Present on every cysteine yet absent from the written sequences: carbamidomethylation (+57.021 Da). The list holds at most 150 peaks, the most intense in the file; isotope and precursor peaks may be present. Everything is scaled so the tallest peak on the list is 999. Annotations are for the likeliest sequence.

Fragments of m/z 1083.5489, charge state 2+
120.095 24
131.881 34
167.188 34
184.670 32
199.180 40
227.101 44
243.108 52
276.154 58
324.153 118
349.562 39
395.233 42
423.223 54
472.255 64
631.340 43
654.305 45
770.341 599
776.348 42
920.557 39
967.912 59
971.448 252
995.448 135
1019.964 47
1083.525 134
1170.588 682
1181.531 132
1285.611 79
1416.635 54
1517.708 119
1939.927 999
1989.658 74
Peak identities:
y16	1939.927
y9	1170.588
y12	1517.708
int(PPE)	324.153
y10	1285.611
y2	276.154
int(PPEV)	423.223
y11	1416.635
int(QN)	243.108
int(PE)	227.101
y5	631.340
a2	199.180
Candidates:
#1 LLPPEVTMDPQWQNQIEK | 90%
Mods: none; Formula: C97H152N24O30S; Intensity explained: 56%; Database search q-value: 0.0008; Source protein: GTP-binding nuclear protein (RAN, A0A0S2MU10); Residues: 179-196; Organism: Spodoptera frugiperda; Termini: one end was not made by the enzyme; Order not fixed by the main ion series: P3-V6, P10-Q13, N14-I16, E17-K18

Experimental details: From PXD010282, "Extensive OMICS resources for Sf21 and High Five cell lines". Species in the dataset: Spodoptera frugiperda and Trichoplusia ni. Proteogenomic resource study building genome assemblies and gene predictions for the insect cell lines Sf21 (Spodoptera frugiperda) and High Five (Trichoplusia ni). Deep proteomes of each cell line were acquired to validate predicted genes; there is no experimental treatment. Protein digestion was performed with trypsin. Fragment m/z values are singly charged equivalents where a charge could be assigned, and as recorded otherwise.